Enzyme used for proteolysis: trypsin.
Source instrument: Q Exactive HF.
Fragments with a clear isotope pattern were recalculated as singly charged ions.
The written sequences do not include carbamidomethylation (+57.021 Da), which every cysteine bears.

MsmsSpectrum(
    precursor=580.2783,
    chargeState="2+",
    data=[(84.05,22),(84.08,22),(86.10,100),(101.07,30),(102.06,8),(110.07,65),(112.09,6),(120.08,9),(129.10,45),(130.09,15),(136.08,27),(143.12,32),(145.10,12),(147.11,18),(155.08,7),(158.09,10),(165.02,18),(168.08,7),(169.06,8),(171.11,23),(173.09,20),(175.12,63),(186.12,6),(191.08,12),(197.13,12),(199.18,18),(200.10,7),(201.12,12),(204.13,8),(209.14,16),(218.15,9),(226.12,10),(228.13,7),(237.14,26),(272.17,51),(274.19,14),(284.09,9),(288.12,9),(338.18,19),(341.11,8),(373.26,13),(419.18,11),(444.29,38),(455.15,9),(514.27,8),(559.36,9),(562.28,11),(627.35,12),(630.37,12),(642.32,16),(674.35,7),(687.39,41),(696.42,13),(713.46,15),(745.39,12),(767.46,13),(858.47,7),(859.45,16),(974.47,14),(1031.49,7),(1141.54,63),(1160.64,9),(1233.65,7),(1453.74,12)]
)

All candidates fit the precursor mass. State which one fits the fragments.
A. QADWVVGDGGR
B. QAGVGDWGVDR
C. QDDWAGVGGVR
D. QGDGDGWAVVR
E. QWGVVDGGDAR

The answer is QGDGDGWAVVR, option D. Tally of matched b and y ions: 3 for A, 3 for B, 3 for C, 9 for D and 2 for E.

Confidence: confident, 99%
Peak labels:
175.12: y1 +R
274.19: y2 +V
373.26: y3 +V
444.29: y4 +A
630.37: y5 +W
687.39: y6 +G
859.45: y8 +GD
974.47: y9 +D
1031.49: y10 +G
168.08: b2-H2O
169.06: b2-NH3
284.09: b3-NH3
341.11: b4-NH3
455.15: b5-H2O
101.07: a1
158.09: a2
84.05: imm. Q-NH3
112.09: imm. R-NH3